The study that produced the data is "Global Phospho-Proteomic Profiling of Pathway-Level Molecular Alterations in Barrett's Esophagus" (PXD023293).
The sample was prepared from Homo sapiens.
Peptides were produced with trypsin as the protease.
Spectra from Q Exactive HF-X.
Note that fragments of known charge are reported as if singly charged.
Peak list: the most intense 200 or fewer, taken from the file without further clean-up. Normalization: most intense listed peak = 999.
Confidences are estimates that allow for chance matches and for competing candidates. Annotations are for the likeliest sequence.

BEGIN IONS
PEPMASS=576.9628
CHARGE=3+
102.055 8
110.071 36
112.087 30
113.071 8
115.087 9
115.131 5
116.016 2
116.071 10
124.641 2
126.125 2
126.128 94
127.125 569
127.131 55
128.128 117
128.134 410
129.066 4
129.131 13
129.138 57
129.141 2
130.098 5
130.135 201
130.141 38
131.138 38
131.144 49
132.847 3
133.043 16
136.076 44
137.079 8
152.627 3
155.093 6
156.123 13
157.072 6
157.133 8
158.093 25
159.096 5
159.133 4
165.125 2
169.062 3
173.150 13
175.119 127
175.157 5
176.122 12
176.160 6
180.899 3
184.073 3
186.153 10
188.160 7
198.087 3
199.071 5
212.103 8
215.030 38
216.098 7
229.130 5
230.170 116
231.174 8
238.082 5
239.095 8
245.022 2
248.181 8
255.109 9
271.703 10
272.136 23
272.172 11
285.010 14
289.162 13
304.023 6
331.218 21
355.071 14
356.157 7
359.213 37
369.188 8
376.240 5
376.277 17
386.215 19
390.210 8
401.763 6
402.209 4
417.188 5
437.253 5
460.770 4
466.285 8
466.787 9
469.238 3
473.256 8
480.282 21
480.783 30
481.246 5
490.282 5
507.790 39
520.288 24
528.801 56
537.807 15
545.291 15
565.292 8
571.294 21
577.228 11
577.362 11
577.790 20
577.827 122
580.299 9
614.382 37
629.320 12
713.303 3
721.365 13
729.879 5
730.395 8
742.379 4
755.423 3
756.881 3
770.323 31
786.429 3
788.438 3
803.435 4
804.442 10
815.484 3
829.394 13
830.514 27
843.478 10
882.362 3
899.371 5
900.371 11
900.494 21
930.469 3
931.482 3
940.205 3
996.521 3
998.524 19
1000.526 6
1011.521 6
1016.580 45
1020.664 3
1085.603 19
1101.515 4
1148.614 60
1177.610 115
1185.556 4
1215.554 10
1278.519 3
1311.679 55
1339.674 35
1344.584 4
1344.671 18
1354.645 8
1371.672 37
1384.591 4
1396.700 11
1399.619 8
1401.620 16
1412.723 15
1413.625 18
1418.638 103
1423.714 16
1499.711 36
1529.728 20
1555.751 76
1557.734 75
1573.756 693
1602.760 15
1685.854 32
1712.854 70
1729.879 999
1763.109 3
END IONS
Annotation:
mz,ion
175.119,y1 +R
289.162,y2 +N
390.210,y3 +T
713.303,y5 +C[Carbamidomethyl]Y
770.323,y6 +G
899.371,y7 +E
359.213,b1 +[TMT6plex]-E
473.256,b2 +N
830.514,b3 +K[TMT6plex]
480.282,b4²⁺ +E
1016.580,b5 +G
1339.674,b7 +C[Carbamidomethyl]Y
158.093,y1-NH3
272.136,y2-NH3
580.299,b6-NH3²⁺
331.218,a1
1311.679,a7
102.055,E immonium
112.087,R-NH3 immonium
133.043,C(cam) immonium
136.076,Y immonium
230.170,cleaved tag
126.125,reporter
126.128,reporter
127.125,reporter
127.131,reporter
128.128,reporter
128.134,reporter
129.131,reporter
129.138,reporter
129.141,reporter
130.135,reporter
130.141,reporter
131.138,reporter
131.144,reporter
137.079,Y immonium isotope
159.096,y1-NH3 isotope
176.122,y1 isotope
231.174,cleaved tag isotope
Potential peptides:
1. [TMT6plex]-ENK[TMT6plex]EGC[Carbamidomethyl]YTNR | 90%
Monoisotopic mass: 1727.8667 Da | Explained intensity: 40% | Backbone bonds with an ion: 8 of 9 | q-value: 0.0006 | From protein: GTPase IMAP family member 4 (GIMAP4, Q9NUV9) | Protein positions: 215-224 | Protein's organism: Homo sapiens | Order not fixed by the main ion series: C6-Y7